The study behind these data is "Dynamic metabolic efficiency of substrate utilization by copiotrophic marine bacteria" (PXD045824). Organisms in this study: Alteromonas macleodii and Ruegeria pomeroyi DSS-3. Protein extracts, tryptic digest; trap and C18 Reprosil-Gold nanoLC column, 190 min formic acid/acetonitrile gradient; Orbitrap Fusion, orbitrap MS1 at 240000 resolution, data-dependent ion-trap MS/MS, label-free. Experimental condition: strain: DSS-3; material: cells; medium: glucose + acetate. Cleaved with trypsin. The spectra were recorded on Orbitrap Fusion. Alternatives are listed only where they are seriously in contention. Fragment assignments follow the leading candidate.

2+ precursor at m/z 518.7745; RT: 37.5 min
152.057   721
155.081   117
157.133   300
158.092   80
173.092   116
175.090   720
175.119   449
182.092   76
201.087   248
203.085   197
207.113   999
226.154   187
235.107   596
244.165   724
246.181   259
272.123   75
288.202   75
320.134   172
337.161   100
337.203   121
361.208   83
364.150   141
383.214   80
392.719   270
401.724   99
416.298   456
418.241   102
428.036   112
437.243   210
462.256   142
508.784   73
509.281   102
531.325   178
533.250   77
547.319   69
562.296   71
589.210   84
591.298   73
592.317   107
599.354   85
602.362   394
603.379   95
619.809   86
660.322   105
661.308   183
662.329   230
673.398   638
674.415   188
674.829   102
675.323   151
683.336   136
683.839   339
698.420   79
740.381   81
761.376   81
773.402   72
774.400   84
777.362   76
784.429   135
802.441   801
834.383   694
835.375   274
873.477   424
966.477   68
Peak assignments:
158.092,y1-NH3
173.092,AE-CO internal
175.119,y1
201.087,AE internal
207.113,a2
235.107,b2
272.123,AEA internal
288.202,y2
337.203,y6 2+
364.150,b3
392.719,y7-H2O 2+
401.724,y7 2+
416.298,y3
437.243,y8 2+
531.325,y4
602.362,y5
673.398,y6
784.429,y7-H2O
802.441,y7
873.477,y8
Match: YAEAADKLR
Reliability: secure
Modified residues: none; Chemical formula: C45H73N13O15; Calculated monoisotopic mass: 1035.5349 Da; Precursor error: -0.4 ppm; Matched intensity: 45%; From protein: Glutamate--tRNA ligase 1 (gltX1, Q5LWB2)
Probably mixed in: AMGDAETDVK, 2+, precursor 518.73. Ions: b2 203.085, y2 246.181, y3 361.208, y4 462.256, y5 591.298, y7 777.362, y8 834.383